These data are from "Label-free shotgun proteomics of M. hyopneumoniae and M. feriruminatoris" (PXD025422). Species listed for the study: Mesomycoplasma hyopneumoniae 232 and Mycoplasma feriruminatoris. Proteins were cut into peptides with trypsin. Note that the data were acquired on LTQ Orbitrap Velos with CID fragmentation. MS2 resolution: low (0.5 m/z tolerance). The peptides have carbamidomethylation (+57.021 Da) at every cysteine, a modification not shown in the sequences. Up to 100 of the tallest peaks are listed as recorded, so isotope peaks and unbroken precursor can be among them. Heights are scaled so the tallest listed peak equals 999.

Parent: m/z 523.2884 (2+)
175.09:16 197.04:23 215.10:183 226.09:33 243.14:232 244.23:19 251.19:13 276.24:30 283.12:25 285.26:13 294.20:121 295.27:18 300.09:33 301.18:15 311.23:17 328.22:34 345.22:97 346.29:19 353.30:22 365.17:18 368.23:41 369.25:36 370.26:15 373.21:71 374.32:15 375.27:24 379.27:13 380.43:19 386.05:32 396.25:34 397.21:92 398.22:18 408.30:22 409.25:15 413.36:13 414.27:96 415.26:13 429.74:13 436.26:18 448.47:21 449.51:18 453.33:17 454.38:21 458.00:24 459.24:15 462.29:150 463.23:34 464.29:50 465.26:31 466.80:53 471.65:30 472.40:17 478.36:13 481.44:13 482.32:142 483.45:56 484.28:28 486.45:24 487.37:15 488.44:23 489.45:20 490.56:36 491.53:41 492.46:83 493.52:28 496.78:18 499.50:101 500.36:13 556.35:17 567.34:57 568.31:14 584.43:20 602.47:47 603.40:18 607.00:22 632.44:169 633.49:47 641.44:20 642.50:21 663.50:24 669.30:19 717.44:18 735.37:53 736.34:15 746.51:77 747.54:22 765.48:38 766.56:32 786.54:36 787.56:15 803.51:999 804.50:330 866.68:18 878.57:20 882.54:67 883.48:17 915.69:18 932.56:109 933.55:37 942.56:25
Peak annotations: y8 803.51 | y8 13C 804.50 | b2 243.14 | a2 215.10 | y6 632.44 | y4 462.29 | y2 294.20 | y9 932.56 | b4 414.27 | b4-NH3 397.21 | y7 746.51 | b9-NH3 882.54 | b6-NH3 567.34 | y9++ 466.80 | b8-NH3 735.37 | y6 13C 633.49 | y9 13C 933.55 | y8-NH3 786.54 | b4-H2O 396.25 | y4 13C 463.23 | y2-H2O 276.24 | b7-H2O 663.50 | y7 13C 747.54 | b6 584.43 | b4-NH3 13C 398.22 | b9-NH3 13C 883.48 | y8-NH3 13C 787.56 | b8-NH3 13C 736.34 | b6-NH3 13C 568.31 | b4 13C 415.26
Proposed peptides: {"LEGNLGPAFK": "strong, 95%"}
Modified residues: none; Intensity explained: 61%; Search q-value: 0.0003; Species: Mesomycoplasma hyopneumoniae; Neutral mass: 1044.562 Da